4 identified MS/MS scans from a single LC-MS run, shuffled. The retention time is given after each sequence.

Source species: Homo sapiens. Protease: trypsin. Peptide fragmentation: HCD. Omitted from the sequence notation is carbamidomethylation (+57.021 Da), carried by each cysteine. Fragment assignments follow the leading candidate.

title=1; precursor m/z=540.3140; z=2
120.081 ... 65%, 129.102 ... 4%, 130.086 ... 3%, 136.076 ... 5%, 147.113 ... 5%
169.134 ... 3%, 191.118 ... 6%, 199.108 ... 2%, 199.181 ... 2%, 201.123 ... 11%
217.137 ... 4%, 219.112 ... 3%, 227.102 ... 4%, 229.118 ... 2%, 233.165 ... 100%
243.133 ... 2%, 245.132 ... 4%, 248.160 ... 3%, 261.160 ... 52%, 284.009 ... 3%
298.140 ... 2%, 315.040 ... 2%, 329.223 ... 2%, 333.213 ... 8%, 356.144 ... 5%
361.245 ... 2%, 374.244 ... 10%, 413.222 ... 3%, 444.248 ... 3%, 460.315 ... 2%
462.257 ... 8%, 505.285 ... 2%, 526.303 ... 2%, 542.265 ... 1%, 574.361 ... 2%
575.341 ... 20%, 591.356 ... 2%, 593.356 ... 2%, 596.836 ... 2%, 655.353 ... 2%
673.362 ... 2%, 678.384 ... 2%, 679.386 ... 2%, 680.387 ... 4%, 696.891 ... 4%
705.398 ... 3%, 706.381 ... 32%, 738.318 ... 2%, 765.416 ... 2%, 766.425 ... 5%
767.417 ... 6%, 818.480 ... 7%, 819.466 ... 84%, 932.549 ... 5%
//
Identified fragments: 147.11 -> y1+; 333.21 -> y3+; 462.26 -> y4+; 575.34 -> y5+; 706.38 -> y6+; 819.47 -> y7+; 932.55 -> y8+; 261.16 -> b2+; 374.24 -> b3+; 505.29 -> b4+; 129.10 -> y1-H2O+; 130.09 -> y1-NH3+; 444.25 -> y4-H2O+; 233.17 -> a2+; 217.14 -> int LM-CO; 243.13 -> int LQ[+0.9840]; 245.13 -> int LM; 120.08 -> imm F
Possible peptides:
* FLLMLQ[+0.9840]SVK: 0.99
Eluted at 54.3 min

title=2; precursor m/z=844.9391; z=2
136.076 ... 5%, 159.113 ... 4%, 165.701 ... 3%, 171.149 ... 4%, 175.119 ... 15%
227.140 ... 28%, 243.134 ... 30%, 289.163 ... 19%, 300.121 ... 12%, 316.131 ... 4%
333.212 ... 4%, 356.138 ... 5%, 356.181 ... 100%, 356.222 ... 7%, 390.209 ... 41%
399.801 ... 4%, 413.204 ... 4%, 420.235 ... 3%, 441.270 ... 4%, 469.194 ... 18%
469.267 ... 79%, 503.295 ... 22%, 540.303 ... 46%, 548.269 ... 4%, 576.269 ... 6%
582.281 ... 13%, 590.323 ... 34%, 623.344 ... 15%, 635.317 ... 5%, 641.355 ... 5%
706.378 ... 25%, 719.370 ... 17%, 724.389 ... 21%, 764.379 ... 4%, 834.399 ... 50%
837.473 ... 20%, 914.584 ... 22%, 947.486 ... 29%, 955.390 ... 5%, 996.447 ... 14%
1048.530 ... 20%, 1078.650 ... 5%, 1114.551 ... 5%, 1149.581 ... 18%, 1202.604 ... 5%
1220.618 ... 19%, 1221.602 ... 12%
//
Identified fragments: 175.12 -> y1+; 289.16 -> y2+; 390.21 -> y3+; 503.30 -> y4+; 590.32 -> y5+; 719.37 -> y6+; 834.40 -> y7+; 947.49 -> y8+; 1048.53 -> y9+; 1149.58 -> y10+; 1220.62 -> y11+; 227.14 -> b2+; 356.18 -> b3+; 469.27 -> b4+; 540.30 -> b5+; 641.36 -> b6+; 1202.60 -> y11-H2O+; 623.34 -> b6-H2O+; 724.39 -> b7-H2O+; 837.47 -> b8-H2O+; 441.27 -> a4+; 243.13 -> int IE; 356.22 -> int IEL
Possible peptides:
* [+42.0106]-AIELATTLDESLTNR: 0.99
Eluted at 62.1 min

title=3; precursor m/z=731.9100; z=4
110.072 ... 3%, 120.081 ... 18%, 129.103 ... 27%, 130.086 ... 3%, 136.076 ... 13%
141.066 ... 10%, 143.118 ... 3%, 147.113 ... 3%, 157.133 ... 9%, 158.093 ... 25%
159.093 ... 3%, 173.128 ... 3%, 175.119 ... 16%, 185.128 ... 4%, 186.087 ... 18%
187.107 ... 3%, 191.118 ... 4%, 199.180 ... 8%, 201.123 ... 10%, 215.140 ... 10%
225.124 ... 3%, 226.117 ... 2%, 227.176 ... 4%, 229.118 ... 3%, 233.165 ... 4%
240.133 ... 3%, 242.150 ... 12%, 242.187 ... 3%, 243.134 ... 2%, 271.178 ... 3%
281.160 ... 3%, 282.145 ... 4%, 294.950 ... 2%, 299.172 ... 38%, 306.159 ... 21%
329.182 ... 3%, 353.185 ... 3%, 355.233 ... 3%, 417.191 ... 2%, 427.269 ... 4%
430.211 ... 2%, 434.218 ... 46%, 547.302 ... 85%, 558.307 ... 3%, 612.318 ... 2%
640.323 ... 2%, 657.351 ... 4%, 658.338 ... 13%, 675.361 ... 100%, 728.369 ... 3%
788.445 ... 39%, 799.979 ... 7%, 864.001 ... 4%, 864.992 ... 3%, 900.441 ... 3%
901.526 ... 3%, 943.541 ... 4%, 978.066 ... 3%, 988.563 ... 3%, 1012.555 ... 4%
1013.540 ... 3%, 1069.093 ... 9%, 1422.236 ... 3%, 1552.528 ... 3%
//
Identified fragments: 175.12 -> y1+; 306.16 -> y2+; 434.22 -> y3+; 547.30 -> y4+; 675.36 -> y5+; 788.45 -> y6+; 901.53 -> y7+; 988.56 -> y8+; 799.98 -> y13++; 864.00 -> y14++; 186.09 -> b2+; 299.17 -> b3+; 427.27 -> b4+; 728.37 -> b6+; 1012.56 -> b17++; 1069.09 -> b18++; 417.19 -> y3-NH3+; 658.34 -> y5-NH3+; 281.16 -> b3-H2O+; 282.15 -> b3-NH3+; 158.09 -> a2+; 271.18 -> a3+; 157.13 -> int AL-CO; 173.13 -> int LS-CO; 185.13 -> int AL; 199.18 -> int IL-CO; 201.12 -> int LS; 227.18 -> int IL; 229.12 -> int DL; 242.15 -> int LQ; 242.19 -> int LK; 355.23 -> int LQI; 430.21 -> int KWD; 558.31 -> int KWDK; 159.09 -> imm W
Possible peptides:
* NALKWDKDNLQILRDLSLLQIQMR: 0.99
Eluted at 61.2 min

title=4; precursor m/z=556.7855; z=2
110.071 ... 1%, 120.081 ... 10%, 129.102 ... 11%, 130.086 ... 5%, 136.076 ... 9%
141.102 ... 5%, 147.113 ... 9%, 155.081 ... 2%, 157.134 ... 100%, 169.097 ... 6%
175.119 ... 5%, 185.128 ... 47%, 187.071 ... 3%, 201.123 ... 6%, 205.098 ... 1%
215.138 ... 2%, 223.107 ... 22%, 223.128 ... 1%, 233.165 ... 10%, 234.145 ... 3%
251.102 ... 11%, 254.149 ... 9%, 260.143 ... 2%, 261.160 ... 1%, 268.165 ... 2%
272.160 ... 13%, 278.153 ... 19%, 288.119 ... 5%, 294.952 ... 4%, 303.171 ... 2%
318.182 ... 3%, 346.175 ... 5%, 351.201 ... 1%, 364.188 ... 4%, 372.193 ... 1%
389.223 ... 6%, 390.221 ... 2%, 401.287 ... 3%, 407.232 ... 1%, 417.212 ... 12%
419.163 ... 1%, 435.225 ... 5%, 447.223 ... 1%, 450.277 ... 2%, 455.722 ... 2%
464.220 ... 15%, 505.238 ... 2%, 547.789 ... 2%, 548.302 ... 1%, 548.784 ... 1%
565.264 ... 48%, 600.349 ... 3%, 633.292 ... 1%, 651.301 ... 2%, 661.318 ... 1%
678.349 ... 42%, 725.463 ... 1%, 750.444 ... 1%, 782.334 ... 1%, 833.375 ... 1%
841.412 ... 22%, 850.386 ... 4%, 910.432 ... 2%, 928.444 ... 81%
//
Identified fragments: 147.11 -> y1+; 278.15 -> y2+; 464.22 -> y4+; 565.26 -> y5+; 678.35 -> y6+; 841.41 -> y7+; 928.44 -> y8+; 185.13 -> b2+; 272.16 -> b3+; 435.23 -> b4+; 129.10 -> y1-H2O+; 130.09 -> y1-NH3+; 260.14 -> y2-H2O+; 661.32 -> y6-NH3+; 910.43 -> y8-H2O+; 455.72 -> y8-H2O++; 254.15 -> b3-H2O+; 417.21 -> b4-H2O+; 157.13 -> a2+; 407.23 -> a4+; 187.07 -> int GE; 201.12 -> int LS; 215.14 -> int IT; 223.11 -> int SY-CO; 251.10 -> int SY; 288.12 -> int TGE; 346.18 -> int LSY-H2O; 364.19 -> int LSY; 419.16 -> int TGEM; 136.08 -> imm Y
Possible peptides:
* ALSYITGEMK: 0.99
Eluted at 38.0 min